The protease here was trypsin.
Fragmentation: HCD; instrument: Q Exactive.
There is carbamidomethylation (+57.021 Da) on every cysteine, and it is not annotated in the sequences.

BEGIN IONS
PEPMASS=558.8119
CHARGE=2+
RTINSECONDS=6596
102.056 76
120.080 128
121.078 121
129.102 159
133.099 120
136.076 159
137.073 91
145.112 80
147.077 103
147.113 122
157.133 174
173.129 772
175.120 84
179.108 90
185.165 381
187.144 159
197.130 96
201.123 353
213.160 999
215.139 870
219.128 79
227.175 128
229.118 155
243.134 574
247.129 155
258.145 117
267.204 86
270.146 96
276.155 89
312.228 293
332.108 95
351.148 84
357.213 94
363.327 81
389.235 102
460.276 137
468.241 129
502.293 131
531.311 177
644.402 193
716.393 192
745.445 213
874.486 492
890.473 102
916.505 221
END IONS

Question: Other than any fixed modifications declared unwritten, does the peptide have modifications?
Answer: No reportable modification.

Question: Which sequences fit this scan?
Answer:
1) LEETIAALEK 99%

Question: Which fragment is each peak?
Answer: a2 215.139, b2 243.134, y8 874.486, y7 745.445, y6 644.402, y5 531.311, y1-H2O 129.102, y4 460.276, y1 147.113, y2-H2O 258.145, y3 389.235, int. TIAA 357.213, y2 276.155, immonium E 102.056

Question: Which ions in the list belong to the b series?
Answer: b2.

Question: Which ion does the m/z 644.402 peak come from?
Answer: m/z 644.402 is assigned as y6, that is, the last 6 residues (IAALEK), charge 1+.